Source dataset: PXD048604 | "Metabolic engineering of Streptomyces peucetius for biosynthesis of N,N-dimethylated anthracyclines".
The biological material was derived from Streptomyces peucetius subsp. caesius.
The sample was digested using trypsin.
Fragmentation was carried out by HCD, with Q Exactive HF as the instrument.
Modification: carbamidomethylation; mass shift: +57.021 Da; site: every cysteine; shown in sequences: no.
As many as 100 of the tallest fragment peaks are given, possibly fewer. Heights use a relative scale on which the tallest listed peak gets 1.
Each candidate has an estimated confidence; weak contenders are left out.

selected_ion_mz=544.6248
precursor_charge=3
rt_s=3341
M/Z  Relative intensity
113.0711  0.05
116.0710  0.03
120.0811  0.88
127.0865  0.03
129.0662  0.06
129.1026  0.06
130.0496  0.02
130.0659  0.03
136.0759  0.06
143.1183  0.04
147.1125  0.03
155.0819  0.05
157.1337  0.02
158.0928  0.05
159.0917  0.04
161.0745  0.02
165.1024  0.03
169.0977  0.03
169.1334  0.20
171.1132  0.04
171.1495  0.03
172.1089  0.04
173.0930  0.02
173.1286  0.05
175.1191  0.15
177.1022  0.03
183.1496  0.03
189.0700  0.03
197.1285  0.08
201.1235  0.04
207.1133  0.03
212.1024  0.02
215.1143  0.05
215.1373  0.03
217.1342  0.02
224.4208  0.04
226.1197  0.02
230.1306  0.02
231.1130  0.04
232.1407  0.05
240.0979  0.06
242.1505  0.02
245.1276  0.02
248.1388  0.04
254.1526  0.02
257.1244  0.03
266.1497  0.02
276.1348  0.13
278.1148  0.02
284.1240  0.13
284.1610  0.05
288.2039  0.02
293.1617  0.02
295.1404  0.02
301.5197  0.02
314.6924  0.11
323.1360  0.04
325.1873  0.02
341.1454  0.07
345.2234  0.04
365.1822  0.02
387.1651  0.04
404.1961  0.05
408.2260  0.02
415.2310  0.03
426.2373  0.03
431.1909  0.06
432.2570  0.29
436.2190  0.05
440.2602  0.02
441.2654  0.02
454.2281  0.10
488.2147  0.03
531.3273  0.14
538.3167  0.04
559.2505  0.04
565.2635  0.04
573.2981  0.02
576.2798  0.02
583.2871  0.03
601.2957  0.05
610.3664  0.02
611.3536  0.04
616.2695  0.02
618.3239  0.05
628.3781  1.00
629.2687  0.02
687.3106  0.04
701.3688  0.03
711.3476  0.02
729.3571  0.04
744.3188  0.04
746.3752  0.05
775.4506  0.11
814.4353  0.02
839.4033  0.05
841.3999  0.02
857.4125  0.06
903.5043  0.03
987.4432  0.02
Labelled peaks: 175.1191 y1 +R, 232.1407 y2 +G, 345.2234 y3 +L, 432.2570 y4 +S, 531.3273 y5 +V, 628.3781 y6 +P, 314.6924 y6^2, 775.4506 y7 +F, 903.5043 y8 +Q, 171.1132 b2 +IG, 325.1873 b4 +PG, 454.2281 b5 +E, 601.2957 b6 +F, 729.3571 b7 +Q, 857.4125 b8 +Q, 158.0928 y1-NH3, 215.1143 y2-NH3, 415.2310 y4-NH3, 610.3664 y6-H2O, 611.3536 y6-NH3, 436.2190 b5-H2O, 583.2871 b6-H2O, 711.3476 b7-H2O, 839.4033 b8-H2O, 143.1183 a2, 426.2373 a5, 127.0865 int(GP-CO), 155.0819 int(GP), 169.1334 int(PV-CO), 173.1286 int(SL-CO), 197.1285 int(PV), 201.1235 int(SL), 212.1024 int(GPG), 217.1342 int(FP-CO), 245.1276 int(FP), 248.1388 int(FQ-CO), 257.1244 int(QQ), 266.1497 int(PVS-H2O), 276.1348 int(FQ), 284.1240 int(PGE), 284.1610 int(PVS), 341.1454 int(GPGE), 404.1961 int(FQQ), 431.1909 int(PGEF), 559.2505 int(PGEFQ), 687.3106 int(PGEFQQ), 120.0811 immonium F
ID: IGPGEFQQFPVSLGR (confident, 99%)
PTMs: none | Molecular formula: C75H114N20O21 | Theoretical neutral mass: 1630.8467 Da | Precursor error: +3.6 ppm | Intensity explained: 74% | Neutral mass: 1630.853 Da